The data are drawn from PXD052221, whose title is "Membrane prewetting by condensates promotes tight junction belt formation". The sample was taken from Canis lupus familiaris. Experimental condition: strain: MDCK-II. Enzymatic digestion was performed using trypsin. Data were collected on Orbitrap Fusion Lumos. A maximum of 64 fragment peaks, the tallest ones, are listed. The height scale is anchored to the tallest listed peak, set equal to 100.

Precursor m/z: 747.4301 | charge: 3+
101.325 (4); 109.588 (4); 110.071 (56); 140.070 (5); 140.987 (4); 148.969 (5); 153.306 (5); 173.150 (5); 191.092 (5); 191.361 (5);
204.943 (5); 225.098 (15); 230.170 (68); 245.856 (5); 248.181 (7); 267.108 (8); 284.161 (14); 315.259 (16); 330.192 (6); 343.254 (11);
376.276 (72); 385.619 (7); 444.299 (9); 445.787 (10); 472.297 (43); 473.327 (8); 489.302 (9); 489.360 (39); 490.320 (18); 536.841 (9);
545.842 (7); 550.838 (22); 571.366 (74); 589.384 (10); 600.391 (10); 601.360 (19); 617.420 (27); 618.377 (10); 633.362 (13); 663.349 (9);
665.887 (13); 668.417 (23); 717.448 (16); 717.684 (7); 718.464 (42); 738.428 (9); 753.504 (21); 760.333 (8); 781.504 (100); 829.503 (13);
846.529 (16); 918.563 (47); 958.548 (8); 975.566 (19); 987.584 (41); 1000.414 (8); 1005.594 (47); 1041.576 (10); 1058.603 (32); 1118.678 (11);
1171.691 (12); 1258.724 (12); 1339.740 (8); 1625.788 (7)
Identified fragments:
376.276	y1 +K[+229.1629]
489.360	y2 +L
617.420	y3 +Q
718.464	y4 +T
846.529	y5 +Q
975.566	y6 +E
343.254	b1 +[+229.1629]-I
472.297	b2 +E
571.366	b3 +V
668.417	b4 +P
781.504	b5 +L
918.563	b6 +H
1005.594	b7 +S
1118.678	b8 +L
633.362	b9^2 +M[+15.9949]
600.391	y3-NH3
829.503	y5-NH3
958.548	y6-NH3
1058.603	y7-CH4SO
1171.691	y8-CH4SO
1258.724	y9-CH4SO
987.584	b7-H2O
550.838	b8-H2O^2
315.259	a1
444.299	a2
753.504	a5
225.098	int. HS
110.071	immonium H
230.170	tag ion
Top hit: [+229.1629]-IEVPLHSLM[+15.9949]EQTQLK[+229.1629]
Reliability: confident
PTMs: a TMT 6/10/11-plex tag on the N-terminus, oxidation on M9 and a TMT 6/10/11-plex tag on K15 | Chemical formula: C94[13C]8H172N22[15N]2O29S | Calculated mass: 2239.2652 Da | Precursor mass error: +1.5 ppm | Cleavages seen: 14 of 14 | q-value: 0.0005 | Source protein: Heat shock protein 105 kDa (HSPH1, A0A8C0PBA6) | Location: 317-331 | Organism: Canis lupus | Measured neutral mass: 2239.268 Da | Order taken from the database: none